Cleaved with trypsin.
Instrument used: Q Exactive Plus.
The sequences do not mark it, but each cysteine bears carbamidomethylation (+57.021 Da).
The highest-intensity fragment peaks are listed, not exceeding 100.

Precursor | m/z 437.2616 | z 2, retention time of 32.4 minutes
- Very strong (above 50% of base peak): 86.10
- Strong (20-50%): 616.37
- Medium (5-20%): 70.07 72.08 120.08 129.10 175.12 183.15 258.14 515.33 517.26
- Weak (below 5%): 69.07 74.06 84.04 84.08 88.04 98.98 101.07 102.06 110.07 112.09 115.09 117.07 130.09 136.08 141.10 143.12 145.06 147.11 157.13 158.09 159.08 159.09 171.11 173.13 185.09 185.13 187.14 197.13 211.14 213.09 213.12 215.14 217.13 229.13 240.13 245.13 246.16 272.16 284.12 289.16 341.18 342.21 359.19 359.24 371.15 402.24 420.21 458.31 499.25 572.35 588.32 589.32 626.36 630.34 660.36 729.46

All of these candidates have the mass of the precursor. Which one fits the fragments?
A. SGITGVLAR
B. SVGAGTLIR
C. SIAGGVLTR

Option: A; peptide: SGITGVLAR.

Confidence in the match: almost certain, 99%
Fragment ions:
175.12 → y1
246.16 → y2
359.24 → y3
458.31 → y4
515.33 → y5
616.37 → y6
729.46 → y7
145.06 → b2
258.14 → b3
359.19 → b4
158.09 → y1-17
229.13 → y2-17
342.21 → y3-17
240.13 → b3-18
341.18 → b4-18
117.07 → a2
143.12 → int GI-28
157.13 → int LA-28
159.08 → int TG
171.11 → int GI
185.13 → int LA
187.14 → int IT-28
197.13 → int IT-18
215.14 → int IT
272.16 → int GIT
72.08 → imm(V)
74.06 → imm(T)
86.10 → imm(L/I)
112.09 → imm(R-17)